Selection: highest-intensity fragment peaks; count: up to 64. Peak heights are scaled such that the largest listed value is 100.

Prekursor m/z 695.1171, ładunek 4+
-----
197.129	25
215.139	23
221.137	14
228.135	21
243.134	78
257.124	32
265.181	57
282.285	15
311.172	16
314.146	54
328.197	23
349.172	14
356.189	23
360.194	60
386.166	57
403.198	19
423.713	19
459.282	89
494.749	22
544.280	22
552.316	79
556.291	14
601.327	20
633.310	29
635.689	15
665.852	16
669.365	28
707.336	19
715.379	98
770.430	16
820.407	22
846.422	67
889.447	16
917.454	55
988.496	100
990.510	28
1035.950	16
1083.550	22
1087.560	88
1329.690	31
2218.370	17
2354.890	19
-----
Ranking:
1. VGAGAPVYMAAVLEYLTAEILELAGNAA [highly likely]
Modified residues: none | Theoretical neutral mass: 2776.4357 Da | Share of listed intensity explained: 64% | Bond coverage: 10 of 27 | Observed mass: 2776.439 Da
Fragment annotation: [(197.13, "internal PV"), (215.14, "internal LT"), (228.14, "b3"), (243.13, "internal LE"), (257.12, "y3-H2O"), (314.15, "y4-H2O"), (328.20, "a5"), (356.19, "b5"), (360.19, "internal PVY"), (386.17, "y5-NH3"), (403.20, "y5"), (552.32, "b7"), (633.31, "internal PVYMAA"), (715.38, "b8"), (846.42, "b9"), (917.45, "b10"), (988.50, "b11"), (1087.56, "b12"), (1329.69, "b14")]

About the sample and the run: The biological source of the sample is Mus musculus. Sample details: material: brain. enzyme=trypsin. The instrument in this experiment was Q Exactive.